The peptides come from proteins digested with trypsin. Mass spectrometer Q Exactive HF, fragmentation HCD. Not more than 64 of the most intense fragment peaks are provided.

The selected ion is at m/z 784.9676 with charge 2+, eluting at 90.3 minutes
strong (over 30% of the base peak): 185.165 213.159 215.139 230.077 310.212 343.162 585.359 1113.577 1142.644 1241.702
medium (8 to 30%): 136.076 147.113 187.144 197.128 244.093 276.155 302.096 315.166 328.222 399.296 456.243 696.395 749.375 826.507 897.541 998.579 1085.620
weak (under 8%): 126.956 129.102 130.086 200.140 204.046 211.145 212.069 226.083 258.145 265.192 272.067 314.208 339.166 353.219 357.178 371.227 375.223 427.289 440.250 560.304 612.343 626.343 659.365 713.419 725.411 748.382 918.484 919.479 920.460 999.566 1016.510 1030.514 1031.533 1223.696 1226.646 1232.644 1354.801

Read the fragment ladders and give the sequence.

The neutral mass of the precursor (m/z 784.9676, 2+) is 1567.921 Da.

Reading the y ions from the C-terminus, with water plus a proton (19.018) as the start:
y1 147.113: +128.095 = K
y2 276.155: +129.042 = E
y3 375.223: +99.068 = V
y5 585.359: +210.136 = maybe L/I + P; order not shown
y6 713.419: +128.060 = Q
y7 826.507: +113.088 = L/I
y8 897.541: +71.034 = A
y9 998.579: +101.038 = T
y10 1085.620: +87.041 = S
y11 1142.644: +57.024 = G
y12 1241.702: +99.058 = V
y13 1354.801: +113.099 = L/I
Difference between MH+ and the last y ion: 214.13 = maybe L/I + T; order not shown

b series, N-terminal residue first, counted from a proton (1.007):
b2 215.139: +214.132 = maybe L/I + T; order not shown
b3 328.222: +113.083 = L/I
b4 427.289: +99.067 = V

So far the sequence reads (214.132 Da)LVGSTALQ(210.136 Da)VEK, with masses in place of the unread parts. I and L are not distinguished.

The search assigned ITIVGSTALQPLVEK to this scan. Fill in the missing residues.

- IT: calculated 214.132, observed 214.132
- PL: calculated 210.137, observed 210.136
Its calculated mass is 1567.919 Da, and the precursor gives 1567.921.

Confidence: 99%
Fragment matches:
- 147.113: y1
- 276.155: y2
- 375.223: y3
- 585.359: y5
- 713.419: y6
- 826.507: y7
- 897.541: y8
- 998.579: y9
- 1085.620: y10
- 1142.644: y11
- 1241.702: y12
- 1354.801: y13
- 215.139: b2
- 328.222: b3
- 427.289: b4
- 129.102: y1-H2O
- 130.086: y1-NH3
- 258.145: y2-H2O
- 696.395: y6-NH3
- 1223.696: y12-H2O
- 612.343: y12-H2O++
- 197.128: b2-H2O
- 310.212: b3-H2O
- 725.411: b8-H2O
- 187.144: a2
- 399.296: a4
- 185.165: internal IV-CO
- 211.145: internal PL
- 213.159: internal IV
- 314.208: internal TIV
- 371.227: internal TIVG